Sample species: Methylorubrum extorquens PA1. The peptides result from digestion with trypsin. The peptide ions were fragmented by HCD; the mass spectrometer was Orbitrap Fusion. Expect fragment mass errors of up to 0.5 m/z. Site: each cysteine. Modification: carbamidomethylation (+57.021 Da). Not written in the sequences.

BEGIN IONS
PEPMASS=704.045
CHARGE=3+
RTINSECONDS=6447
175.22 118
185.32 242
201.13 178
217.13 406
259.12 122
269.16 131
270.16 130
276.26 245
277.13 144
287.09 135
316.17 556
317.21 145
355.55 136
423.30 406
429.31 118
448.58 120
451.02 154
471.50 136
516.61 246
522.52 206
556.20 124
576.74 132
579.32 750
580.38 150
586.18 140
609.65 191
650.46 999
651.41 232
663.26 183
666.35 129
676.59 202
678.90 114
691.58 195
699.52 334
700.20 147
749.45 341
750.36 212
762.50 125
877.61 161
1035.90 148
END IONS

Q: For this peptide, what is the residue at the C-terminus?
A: Arginine, written R.

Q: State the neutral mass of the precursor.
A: 2109.113 Da; that is (m/z − 1.00728) times 3.

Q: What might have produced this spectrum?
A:
  TDVLYVALAEGTQVAGVFTR (prob. 99%)

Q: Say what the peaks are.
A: 650.46 y6 | 579.32 y5 | 316.17 b3 | 217.13 b2 | 423.30 y3 | 749.45 y7 | 276.26 y2 | 651.41 y6 M+1 | 750.36 y7 M+1 | 522.52 y4 | 691.58 b6 | 877.61 y8 | 580.38 y5 M+1 | 762.50 b7 | 429.31 b4 | 175.22 y1

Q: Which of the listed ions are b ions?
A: b2, b3, b4, b6 and b7.

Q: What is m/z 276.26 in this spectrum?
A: The peak at m/z 276.26 comes from y2, that is, the last 2 residues (TR), charge 1+.